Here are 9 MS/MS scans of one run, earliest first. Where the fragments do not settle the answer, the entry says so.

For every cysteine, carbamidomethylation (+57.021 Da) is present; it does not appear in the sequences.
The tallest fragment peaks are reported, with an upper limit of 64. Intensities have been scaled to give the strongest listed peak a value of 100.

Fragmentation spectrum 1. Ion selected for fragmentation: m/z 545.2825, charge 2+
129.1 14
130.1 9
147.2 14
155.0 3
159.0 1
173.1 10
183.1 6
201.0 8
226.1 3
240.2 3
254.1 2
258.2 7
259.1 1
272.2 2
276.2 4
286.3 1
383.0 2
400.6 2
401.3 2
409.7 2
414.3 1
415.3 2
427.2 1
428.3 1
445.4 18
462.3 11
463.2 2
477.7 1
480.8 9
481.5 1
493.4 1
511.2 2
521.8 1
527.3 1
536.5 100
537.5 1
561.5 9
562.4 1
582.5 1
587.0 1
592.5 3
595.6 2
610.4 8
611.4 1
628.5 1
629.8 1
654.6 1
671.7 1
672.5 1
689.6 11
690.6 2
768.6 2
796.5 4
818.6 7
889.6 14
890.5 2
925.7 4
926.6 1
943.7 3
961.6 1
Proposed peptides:
#1 EAAEKVWEK	0.99
PTMs: none
Calculated monoisotopic mass: 1088.5502 Da
Cleavages seen: 8 of 8
Observed mass: 1088.550 Da
Residues whose order the peaks leave open: none
Interpreted peaks: precursor-H2O 2+ 536.5 | y7 2+ or y3-NH3 445.4 | y1-H2O 129.1 | y1 147.2 | y7 889.6 | y3 462.3 | y5 689.6 | a2 173.1 | y4 561.5 | y8 2+ 480.8 | b2 201.0 | b6-H2O 610.4 | y6 818.6 | y2-H2O 258.2 | b2-H2O 183.1 | b7-H2O 796.5 | b8-H2O 925.7 | y2 276.2 | y5 iso1 690.6 | b3-H2O 254.1 | y3 iso1 463.2 | y7 iso1 890.5 | b4 401.3 | y4 iso1 562.4

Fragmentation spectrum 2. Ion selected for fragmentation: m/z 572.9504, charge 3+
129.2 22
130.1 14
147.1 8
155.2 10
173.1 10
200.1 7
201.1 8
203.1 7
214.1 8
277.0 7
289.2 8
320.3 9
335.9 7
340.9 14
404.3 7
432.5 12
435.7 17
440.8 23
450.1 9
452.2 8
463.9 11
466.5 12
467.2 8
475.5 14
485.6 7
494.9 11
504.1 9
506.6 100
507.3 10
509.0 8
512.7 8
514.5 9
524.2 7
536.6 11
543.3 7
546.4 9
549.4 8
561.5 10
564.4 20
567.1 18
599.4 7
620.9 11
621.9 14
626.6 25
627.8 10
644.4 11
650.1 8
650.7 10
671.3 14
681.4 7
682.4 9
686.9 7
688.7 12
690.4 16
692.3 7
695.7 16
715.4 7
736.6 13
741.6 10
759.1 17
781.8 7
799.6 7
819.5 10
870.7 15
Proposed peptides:
#1 AEHEGFKVMNVADAAK	0.99
PTMs: none
Calculated monoisotopic mass: 1715.8301 Da
Cleavages seen: 10 of 15
Observed mass: 1715.829 Da
Residues whose order the peaks leave open: A1-E2, G5-F6, M9-V11
Interpreted peaks: y14 3+ or b9-H2O 2+ 506.6 | y14 2+ 759.1 | y13 2+ 690.4 | b11 2+ 621.9 | b6 671.3 | y5 475.5 | y8 819.5 | b3-H2O 320.3 | b8 2+ 450.1 | y3 289.2 | y1 147.1 | b4 467.2 | b7 799.6 | y4 404.3

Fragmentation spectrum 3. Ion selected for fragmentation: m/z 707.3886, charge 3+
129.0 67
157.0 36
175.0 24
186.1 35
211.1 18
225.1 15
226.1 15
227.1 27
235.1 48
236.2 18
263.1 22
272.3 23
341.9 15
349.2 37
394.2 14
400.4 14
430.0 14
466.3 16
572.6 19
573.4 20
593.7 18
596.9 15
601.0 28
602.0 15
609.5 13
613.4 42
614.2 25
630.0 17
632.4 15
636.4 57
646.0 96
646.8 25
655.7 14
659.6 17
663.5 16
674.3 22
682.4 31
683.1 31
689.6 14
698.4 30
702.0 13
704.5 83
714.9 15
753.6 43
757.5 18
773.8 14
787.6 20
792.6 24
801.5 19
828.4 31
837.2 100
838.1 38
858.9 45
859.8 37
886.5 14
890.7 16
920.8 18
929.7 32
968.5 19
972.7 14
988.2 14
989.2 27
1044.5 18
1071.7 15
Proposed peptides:
#1 VYGKPLVYLDNAASTQKPR	0.99
PTMs: none
Calculated monoisotopic mass: 2119.1426 Da
Cleavages seen: 9 of 18
Observed mass: 2119.144 Da
Residues whose order the peaks leave open: V1-Y2, G3-K4, P5-V7, L9-D10, N11-A12, A13-Q16
Interpreted peaks: y15 2+ 837.2 | a2 235.1 | y1-H2O 157.0 | y17 2+ 929.7 | y12 2+ 682.4 | y11 2+ 601.0 | y1 175.0 | y2 272.3 | b2 263.1 | y7 787.6 | b7 757.5 | y3 400.4 | y9 972.7

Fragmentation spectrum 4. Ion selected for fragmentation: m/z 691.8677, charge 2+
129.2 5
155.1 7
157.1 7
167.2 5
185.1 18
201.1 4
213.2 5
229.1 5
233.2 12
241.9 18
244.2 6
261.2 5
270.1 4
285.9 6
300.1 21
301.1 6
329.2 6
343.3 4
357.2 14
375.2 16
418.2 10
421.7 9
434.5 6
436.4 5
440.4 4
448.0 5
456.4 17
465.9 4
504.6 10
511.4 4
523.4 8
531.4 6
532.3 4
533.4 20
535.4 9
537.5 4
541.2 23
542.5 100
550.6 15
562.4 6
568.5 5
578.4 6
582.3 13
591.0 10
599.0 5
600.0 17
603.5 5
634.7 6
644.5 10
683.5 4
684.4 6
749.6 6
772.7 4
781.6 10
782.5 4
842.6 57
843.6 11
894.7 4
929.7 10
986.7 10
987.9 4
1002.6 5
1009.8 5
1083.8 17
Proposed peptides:
#1 LADPGSPTLIQDR	0.99
PTMs: none
Calculated monoisotopic mass: 1381.7201 Da
Cleavages seen: 8 of 12
Observed mass: 1381.721 Da
Residues whose order the peaks leave open: L1-A2, P7-T8, Q11-R13
Interpreted peaks: y10 2+ 542.5 | y7 842.6 | b6 541.2 | b3 300.1 | b2 185.1 | y8-H2O 2+ 456.4 | y11 2+ 600.0 | y10 1083.8 | y7 iso1 843.6 | y9 986.7 | y3 418.2 | y11-H2O 2+ 591.0 | y5 644.5 | y8 929.7 | y7 2+ 421.7 | b6-H2O 523.4 | y4 531.4 | b5-H2O 436.4 | b2-H2O 167.2

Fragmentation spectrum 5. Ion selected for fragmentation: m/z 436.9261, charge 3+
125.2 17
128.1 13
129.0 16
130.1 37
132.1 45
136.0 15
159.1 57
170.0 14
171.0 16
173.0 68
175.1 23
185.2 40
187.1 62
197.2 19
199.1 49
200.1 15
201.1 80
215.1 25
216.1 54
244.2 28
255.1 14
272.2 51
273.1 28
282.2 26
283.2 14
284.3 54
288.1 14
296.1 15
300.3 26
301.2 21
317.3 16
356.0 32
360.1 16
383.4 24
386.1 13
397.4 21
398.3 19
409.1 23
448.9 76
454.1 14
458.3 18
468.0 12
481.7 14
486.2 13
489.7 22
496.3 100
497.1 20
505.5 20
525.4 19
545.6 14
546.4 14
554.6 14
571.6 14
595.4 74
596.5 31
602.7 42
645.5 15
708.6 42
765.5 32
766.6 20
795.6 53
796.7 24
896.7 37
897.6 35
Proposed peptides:
#1 LSVLTSLVSHPR	0.99
PTMs: none
Calculated monoisotopic mass: 1307.7561 Da
Cleavages seen: 10 of 11
Observed mass: 1307.756 Da
Residues whose order the peaks leave open: L1-S2
Interpreted peaks: y4 496.3 | b2 201.1 | y8 2+ 448.9 | y5 595.4 | a2 173.0 | y7 795.6 | y2 272.2 | y6 708.6 | y8 896.7 | y5 iso1 596.5 | b3-H2O 282.2 | b3 300.3 | y7 iso1 796.7 | y3 409.1 | y1 175.1 | y9 2+ 505.5

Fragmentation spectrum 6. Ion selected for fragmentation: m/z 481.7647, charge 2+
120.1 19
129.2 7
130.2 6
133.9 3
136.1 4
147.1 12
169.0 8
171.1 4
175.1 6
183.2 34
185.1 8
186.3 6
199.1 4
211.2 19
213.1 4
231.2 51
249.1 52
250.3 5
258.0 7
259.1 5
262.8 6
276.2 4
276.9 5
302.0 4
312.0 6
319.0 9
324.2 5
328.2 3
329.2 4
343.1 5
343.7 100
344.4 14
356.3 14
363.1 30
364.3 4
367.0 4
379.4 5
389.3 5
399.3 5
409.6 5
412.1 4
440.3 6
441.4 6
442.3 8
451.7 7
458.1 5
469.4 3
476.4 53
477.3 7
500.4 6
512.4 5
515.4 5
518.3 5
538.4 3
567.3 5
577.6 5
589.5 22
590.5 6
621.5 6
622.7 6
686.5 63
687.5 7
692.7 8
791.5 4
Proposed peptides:
#1 EFPILSEK	0.99
PTMs: none
Calculated monoisotopic mass: 961.5120 Da
Cleavages seen: 6 of 7
Observed mass: 961.515 Da
Residues whose order the peaks leave open: E1-F2
Interpreted peaks: y6 2+ 343.7 | y6 686.5 | y4 476.4 | y3 363.1 | y5 589.5 | imm F 120.1 | b3-H2O 356.3 | y1 147.1 | y1-H2O 129.2 | b6 687.5 | y4 iso1 477.3 | y5 iso1 590.5 | y2 276.2 | y3 iso1 364.3 | b4-H2O 469.4

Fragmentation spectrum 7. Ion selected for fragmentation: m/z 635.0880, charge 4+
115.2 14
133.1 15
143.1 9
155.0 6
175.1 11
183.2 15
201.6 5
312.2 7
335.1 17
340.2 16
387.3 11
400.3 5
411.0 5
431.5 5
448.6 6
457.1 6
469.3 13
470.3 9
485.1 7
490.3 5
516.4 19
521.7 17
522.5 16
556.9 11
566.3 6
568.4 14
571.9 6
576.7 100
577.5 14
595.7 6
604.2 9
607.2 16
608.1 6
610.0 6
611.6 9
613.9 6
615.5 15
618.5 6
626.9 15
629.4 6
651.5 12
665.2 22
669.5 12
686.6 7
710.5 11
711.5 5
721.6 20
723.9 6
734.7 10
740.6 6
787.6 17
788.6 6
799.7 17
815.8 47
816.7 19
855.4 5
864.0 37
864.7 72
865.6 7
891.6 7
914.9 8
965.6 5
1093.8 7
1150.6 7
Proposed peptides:
#1 AAPIEEVTPGMIDREIEAVELVR	0.99
PTMs: none
Calculated monoisotopic mass: 2536.3207 Da
Cleavages seen: 12 of 22
Observed mass: 2536.323 Da
Residues whose order the peaks leave open: P3-E6, P9-G10, D13-E17, L21-V22
Interpreted peaks: y15 3+ 576.7 | y14 2+ or y7 815.8 | y15 2+ 864.0 | y11 2+ 665.2 | y12 2+ 721.6 | y4 516.4 | y5 615.5 | a2 115.2 | y6-NH3 669.5 | y1 175.1 | b7 710.5 | y3 387.3 | b6 611.6 | b2 143.1 | y16 2+ 914.9 | y6 686.6 | b10 965.6 | b7 iso1 711.5

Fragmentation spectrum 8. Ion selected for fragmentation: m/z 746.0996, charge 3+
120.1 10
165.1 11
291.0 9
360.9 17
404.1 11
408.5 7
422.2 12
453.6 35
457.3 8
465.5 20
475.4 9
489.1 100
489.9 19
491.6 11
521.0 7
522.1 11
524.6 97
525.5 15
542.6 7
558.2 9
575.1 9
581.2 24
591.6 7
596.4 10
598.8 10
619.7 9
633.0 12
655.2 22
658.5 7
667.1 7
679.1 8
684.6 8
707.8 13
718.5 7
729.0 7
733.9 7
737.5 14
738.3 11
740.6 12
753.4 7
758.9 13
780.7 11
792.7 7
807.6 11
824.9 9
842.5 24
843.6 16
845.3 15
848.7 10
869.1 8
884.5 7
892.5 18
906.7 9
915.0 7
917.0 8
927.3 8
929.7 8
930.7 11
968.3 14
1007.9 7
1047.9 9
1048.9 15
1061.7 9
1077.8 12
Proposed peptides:
#1 RLGLTPPVAAALFSPATDLIGR	0.80
Observed mass: 2235.277 Da
Interpreted peaks: b10 2+ 489.1 | b11 2+ 524.6 | b9 2+ 453.6 | b12 2+ 581.2 | y8 842.5 | y9 2+ 465.5 | y8 iso1 843.6 | b15-H2O 2+ 737.5 | y17 2+ 848.7 | imm F 120.1 | y9 929.7 | b7-NH3 718.5

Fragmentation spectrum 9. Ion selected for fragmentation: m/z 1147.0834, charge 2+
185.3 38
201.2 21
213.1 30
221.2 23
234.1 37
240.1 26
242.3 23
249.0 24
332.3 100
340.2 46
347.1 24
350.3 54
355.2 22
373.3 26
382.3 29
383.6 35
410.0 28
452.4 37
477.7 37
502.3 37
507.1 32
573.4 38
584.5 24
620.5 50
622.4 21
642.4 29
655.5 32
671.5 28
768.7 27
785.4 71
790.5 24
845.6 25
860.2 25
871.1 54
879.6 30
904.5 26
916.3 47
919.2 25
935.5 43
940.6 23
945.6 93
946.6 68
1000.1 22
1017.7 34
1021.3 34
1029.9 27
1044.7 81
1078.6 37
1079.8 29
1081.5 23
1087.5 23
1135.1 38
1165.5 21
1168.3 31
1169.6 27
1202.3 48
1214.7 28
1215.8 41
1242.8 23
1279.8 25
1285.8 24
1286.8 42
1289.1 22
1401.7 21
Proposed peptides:
#1 TGTLFACEQAGIVPDILCLSK	0.99
PTMs: only the fixed ones
Calculated monoisotopic mass: 2292.1494 Da
Cleavages seen: 10 of 20
Observed mass: 2292.152 Da
Residues whose order the peaks leave open: T1-T3, F5-Q9, G11-I12, P14-I16, S20-K21
Interpreted peaks: y8 945.6 | y9 1044.7 | y8 iso1 946.6 | y5 620.5 | b6-H2O 573.4 | y2 234.1 | b5-H2O 502.3 | y18 2+ 1017.7 | y4 507.1 | y11 1214.7 | b4 373.3 | y3 347.1 | y12 1285.8 | b3-H2O 242.3 | b4-H2O 355.2

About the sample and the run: The sample originates from Methylorubrum extorquens PA1. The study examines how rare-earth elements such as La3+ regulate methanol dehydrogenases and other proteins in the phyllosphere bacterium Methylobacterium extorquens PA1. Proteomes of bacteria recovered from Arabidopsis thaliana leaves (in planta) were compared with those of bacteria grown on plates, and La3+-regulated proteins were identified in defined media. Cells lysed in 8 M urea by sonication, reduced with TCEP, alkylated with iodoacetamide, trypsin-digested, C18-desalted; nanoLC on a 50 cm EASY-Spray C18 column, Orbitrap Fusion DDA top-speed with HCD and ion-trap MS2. Sample conditions: strain: PA1; material: bacterial cells. Digestion: trypsin. Instrument and fragmentation method: Orbitrap Fusion, HCD. Low-resolution MS/MS; allow 0.5 m/z on fragment masses.